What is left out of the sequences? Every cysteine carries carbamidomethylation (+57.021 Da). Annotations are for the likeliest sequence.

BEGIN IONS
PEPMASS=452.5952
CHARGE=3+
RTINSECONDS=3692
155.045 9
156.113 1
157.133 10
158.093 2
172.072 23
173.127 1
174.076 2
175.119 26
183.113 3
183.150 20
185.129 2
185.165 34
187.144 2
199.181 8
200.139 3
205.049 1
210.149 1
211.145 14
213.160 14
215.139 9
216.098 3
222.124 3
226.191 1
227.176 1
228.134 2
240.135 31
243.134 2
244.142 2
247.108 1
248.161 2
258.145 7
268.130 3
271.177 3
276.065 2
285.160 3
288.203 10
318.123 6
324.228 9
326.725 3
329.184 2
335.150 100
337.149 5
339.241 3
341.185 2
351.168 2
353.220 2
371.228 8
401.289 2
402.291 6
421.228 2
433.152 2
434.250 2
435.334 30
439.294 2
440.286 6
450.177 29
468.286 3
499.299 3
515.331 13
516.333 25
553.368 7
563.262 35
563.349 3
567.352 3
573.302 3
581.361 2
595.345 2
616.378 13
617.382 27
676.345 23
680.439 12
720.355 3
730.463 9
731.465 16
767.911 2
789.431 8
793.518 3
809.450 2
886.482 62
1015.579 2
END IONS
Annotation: y1 175.119, y2 335.150, y3 450.177, y4 563.262, y5 676.345, y6 789.431, y7 886.482, b2 213.160, b5 567.352, b6 680.439, b7 793.518, y1-NH3 158.093, y2-NH3 318.123, y3-NH3 433.152, a2 185.165, int. PI-CO 183.150, int. IL-CO 199.181, int. PI 211.145, int. LE-CO 215.139, int. IL 227.176, int. EK-H2O 240.135, int. LE 243.134, int. EK 258.145, int. DC 276.065, int. PIL 324.228, int. KPI 339.241, int. LEK-H2O 353.220, int. LEK 371.228, int. LEKP 468.286
Candidates, best first:
1. VLEKPILIDCR (99%)
Formula: C60H106N16O17S; Precursor error: -0.4 ppm; Share of listed intensity explained: 63%; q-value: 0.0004; From protein: RL13A, ribosomal protein 13A 60S large ribosomal subunit (RL13A, B8C0R3); Observed mass: 1354.764 Da

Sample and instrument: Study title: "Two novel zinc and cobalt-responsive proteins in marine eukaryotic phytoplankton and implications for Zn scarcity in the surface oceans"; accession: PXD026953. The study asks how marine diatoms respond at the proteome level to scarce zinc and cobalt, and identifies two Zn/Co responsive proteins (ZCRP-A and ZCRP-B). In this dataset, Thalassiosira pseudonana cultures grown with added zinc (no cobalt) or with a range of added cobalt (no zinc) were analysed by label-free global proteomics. Sample conditions: organism: Thalassiosira pseudonana; strain: CCMP1335; material: whole cells; treatment: cobalt added (no zinc); time: log phase; medium: EDTA-buffered trace metal seawater medium. Digestion protease: trypsin. Acquisition was done on Q Exactive.